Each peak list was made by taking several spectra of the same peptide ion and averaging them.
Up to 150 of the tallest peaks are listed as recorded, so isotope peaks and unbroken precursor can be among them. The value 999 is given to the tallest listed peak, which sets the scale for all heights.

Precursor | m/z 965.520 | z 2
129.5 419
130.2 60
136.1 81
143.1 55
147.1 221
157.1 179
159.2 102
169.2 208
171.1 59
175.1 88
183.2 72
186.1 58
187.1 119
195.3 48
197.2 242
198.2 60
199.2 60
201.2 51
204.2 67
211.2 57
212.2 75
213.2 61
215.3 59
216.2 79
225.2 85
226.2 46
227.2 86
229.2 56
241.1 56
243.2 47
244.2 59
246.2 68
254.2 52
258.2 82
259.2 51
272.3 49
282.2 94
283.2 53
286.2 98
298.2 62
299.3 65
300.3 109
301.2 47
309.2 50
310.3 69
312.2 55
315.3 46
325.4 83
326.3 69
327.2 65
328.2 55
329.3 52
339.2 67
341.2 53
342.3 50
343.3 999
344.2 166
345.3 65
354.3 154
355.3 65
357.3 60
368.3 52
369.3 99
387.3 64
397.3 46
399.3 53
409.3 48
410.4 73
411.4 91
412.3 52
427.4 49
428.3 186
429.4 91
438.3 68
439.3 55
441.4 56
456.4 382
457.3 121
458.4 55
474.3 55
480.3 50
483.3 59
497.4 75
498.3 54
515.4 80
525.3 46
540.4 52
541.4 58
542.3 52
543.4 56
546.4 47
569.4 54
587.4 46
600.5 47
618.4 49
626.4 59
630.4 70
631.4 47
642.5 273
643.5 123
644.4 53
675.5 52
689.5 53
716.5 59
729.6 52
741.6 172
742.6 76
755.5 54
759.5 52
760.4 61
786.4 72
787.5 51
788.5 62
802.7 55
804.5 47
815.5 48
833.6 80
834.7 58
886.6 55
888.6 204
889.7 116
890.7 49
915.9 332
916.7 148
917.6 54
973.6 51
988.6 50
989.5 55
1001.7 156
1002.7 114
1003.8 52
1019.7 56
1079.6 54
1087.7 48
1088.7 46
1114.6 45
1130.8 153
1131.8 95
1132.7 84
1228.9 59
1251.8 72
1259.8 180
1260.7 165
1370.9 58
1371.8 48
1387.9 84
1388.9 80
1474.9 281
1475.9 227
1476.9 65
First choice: GVEGLSQEELFVWLPVK - 99%
Mods: none; Molecular formula: C91H140N20O26; Monoisotopic mass: 1929.0248 Da; Intensity explained: 39%; Stretches of unproven order: G1-V2, G4-L5, W13-P15
Labelled peaks: 130.2 is y1-NH3; 147.1 is y1; 157.1 is b2; 159.2 is imm. W; 229.2 is y2-NH3; 246.2 is y2; 258.2 is a3; 286.2 is b3; 315.3 is a4; 325.4 is y3-H2O; 343.3 is b4 or y3; 428.3 is a5; 456.4 is y4 or b5; 515.4 is a6; 525.3 is b6-H2O; 543.4 is b6; 642.5 is y5; 643.5 is y5 iso1; 741.6 is y6; 742.6 is y6 iso1; 888.6 is y7; 889.7 is y7 iso1; 1001.7 is y8; 1002.7 is y8 iso1; 1130.8 is y9; 1131.8 is y9 iso1; 1259.8 is y10; 1260.7 is y10 iso1; 1370.9 is y11-NH3; 1371.8 is y11-NH3 iso1; 1387.9 is y11; 1388.9 is y11 iso1; 1474.9 is y12; 1475.9 is y12 iso1

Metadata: Organism: Zea mays. Fragmented by HCD. Low-resolution MS/MS; allow 0.5 m/z on fragment masses.